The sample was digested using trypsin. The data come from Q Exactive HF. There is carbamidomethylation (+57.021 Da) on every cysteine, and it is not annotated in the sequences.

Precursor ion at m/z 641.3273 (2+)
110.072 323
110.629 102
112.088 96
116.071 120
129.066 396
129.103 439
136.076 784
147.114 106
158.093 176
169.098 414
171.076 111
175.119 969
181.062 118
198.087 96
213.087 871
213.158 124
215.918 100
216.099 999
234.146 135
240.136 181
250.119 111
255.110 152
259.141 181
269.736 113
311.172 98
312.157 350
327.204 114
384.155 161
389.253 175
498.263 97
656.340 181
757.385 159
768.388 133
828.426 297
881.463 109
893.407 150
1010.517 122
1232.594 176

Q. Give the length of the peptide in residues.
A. 10 amino acid residues.

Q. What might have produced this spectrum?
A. DREISYELTR (99%)

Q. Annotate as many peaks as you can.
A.
175.119 → y1
389.253 → y3
768.388 → y6
881.463 → y7
1010.517 → y8
893.407 → b7
158.093 → y1-NH3
259.141 → y2-NH3
255.110 → b2-NH3
384.155 → b3-NH3
112.088 → imm(R-NH3)
136.076 → imm(Y)

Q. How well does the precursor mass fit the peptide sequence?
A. Against the calculated m/z of 641.3253, the error is +3.1 ppm.

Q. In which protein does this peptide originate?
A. Alpha-hydroxy-acid oxidizing protein (NMQ05_13940, A0ACD4B3F7, Microbacterium maritypicum), residues 164 to 173 (not unique: other genes encoding it, 3).